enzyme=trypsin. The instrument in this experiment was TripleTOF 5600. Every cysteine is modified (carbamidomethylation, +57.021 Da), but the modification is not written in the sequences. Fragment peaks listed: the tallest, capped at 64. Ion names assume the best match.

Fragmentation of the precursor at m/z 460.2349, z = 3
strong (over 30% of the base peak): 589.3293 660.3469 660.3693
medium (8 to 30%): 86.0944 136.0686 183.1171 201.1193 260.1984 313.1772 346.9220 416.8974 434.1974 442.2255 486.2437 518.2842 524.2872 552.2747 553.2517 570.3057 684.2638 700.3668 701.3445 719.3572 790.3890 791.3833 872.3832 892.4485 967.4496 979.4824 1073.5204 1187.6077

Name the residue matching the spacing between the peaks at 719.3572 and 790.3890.
Observed 71.0318, residue mass 71.0371, matched to alanine (A).

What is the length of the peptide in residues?
Residue count: 14.

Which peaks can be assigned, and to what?
260.1984: y(2)+ | 518.2842: y(4)+ | 589.3293: y(5)+ | 660.3469: y(6)+ | 791.3833: y(7)+ | 892.4485: y(8)+ | 979.4824: y(9)+ | 719.3572: b(8)+ | 790.3890: b(9)+ | 701.3445: b(8)-H2O+ | 86.0944: L/I immonium

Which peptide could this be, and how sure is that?
GAVATSTMAAEEIK
Match probability: 99%

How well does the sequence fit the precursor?
The m/z should be 460.2343 in theory, so the error is +1.4 ppm.